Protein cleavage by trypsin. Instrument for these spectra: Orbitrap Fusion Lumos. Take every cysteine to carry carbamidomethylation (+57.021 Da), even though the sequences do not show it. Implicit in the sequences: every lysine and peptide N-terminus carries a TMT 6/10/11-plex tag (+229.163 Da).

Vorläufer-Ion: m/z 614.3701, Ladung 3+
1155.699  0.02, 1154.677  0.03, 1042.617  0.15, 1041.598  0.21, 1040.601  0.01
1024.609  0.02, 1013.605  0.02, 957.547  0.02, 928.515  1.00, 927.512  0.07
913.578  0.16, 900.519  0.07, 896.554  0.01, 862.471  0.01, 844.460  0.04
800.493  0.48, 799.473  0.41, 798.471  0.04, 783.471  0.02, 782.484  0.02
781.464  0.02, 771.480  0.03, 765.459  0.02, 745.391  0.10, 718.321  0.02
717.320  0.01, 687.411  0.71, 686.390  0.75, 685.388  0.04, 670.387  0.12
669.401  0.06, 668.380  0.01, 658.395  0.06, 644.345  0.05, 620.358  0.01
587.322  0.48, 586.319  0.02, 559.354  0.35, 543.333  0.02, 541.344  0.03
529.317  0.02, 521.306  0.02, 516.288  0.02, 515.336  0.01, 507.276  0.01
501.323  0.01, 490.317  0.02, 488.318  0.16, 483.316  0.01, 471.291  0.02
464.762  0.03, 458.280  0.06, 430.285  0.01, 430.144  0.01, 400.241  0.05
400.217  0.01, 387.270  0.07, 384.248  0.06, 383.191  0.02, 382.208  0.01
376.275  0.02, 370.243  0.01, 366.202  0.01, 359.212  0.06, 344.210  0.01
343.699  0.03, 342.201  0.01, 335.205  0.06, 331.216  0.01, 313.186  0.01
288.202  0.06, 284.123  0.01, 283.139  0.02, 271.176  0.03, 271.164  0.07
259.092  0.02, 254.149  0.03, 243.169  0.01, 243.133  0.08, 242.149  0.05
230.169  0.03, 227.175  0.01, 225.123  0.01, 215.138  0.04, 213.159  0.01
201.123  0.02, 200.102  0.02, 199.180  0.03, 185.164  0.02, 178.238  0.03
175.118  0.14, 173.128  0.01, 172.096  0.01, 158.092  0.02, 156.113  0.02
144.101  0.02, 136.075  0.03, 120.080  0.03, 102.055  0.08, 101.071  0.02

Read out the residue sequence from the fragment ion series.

Precursor m/z = 614.3701, charge = 3+, neutral mass = 1840.088 Da.

y series, reading in from the C-terminus, initial value water plus a proton (19.018):
y1 175.118: +156.100 = R
y2 288.202: +113.084 = L/I
y3 387.270: +99.068 = V
y4 488.318: +101.048 = T
y5 559.354: +71.036 = A
y6 687.411: +128.057 = Q
y7 800.493: +113.082 = L/I
y8 913.578: +113.085 = L/I
y9 1042.617: +129.039 = E
y10 1155.699: +113.082 = L/I
What remains between the final y ion and the whole peptide (MH+)? 685.40 = a gap that this step does not resolve

b ions in order from the N-terminus, measured from a proton (1.007):
b1 359.212: +358.205 = E with the terminal +229.16
b2 458.280: +99.068 = V
b3 587.322: +129.042 = E
b4 686.390: +99.068 = V
b5 799.473: +113.083 = L/I
b6 928.515: +129.042 = E
b7 1041.598: +113.083 = L/I
b8 1154.677: +113.079 = L/I

Answer: the peptide is EVEVLEIIQATVIR, with calculated mass 1840.087 Da. Note that the steps do not separate L from I.

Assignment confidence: very strong
Identified fragments:
b6	928.52
b4	686.39
y6	687.41
y7	800.49
b3	587.32
b5	799.47
y5	559.35
b7	1041.60
y8	913.58
y4	488.32
y9	1042.62
y1	175.12
y6-NH3	670.39
internal LE	243.13
immonium E	102.06
a6	900.52
y3	387.27
y6-H2O	669.40
b2	458.28
y2	288.20
a4	658.40
y6-H2O^2	335.21
b1	359.21
internal IQ	242.15
internal LE-CO	215.14
y2-NH3	271.18
intact tag	230.17
a5	771.48
internal II-CO	199.18
y5-H2O	541.34
b8	1154.68
y7-NH3	783.47
a7	1013.61
internal TV	201.12
internal VL-CO	185.16
internal QA	200.10
y1-NH3	158.09
immonium Q	101.07
y9-H2O	1024.61
y4-NH3	471.29
b5-H2O	781.46
y10	1155.70
y7-H2O	782.48
y3-NH3	370.24
internal VL	213.16
internal IQA	313.19
y6^2	344.21
internal II	227.18
b4-H2O	668.38
y8-NH3	896.55
internal LE-H2O	225.12
internal TV-CO	173.13
internal QATV	400.22
internal EVL	342.20
a2	430.29
a1	331.22